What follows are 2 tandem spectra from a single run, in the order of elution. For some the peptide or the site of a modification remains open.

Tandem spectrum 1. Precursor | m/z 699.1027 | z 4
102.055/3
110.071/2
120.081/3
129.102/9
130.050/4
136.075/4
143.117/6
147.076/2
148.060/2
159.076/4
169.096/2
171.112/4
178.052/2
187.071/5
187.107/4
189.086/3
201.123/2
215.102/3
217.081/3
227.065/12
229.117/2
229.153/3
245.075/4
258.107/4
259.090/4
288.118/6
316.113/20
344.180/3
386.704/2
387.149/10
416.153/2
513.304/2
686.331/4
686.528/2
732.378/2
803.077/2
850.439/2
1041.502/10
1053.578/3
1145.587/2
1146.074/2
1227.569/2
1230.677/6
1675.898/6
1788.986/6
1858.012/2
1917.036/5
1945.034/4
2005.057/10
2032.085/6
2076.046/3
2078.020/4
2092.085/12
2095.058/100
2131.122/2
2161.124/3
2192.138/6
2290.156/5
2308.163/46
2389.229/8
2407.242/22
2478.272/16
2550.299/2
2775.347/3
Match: no reliable match

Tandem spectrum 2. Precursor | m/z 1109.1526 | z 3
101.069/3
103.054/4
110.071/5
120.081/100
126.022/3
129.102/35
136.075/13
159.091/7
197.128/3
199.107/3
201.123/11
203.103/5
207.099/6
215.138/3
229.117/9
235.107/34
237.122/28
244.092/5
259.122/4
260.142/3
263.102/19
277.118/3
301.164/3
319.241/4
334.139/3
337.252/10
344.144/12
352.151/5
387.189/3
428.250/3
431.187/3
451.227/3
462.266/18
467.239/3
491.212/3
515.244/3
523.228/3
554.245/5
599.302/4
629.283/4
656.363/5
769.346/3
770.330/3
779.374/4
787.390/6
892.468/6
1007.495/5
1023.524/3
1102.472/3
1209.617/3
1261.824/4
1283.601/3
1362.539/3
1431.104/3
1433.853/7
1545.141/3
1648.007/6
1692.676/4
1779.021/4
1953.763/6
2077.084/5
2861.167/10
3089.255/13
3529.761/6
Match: no reliable match

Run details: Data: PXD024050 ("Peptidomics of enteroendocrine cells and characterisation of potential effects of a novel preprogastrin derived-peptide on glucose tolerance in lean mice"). Sample: Mus musculus. Enzyme: none (no digestion step). Recorded on Q Exactive.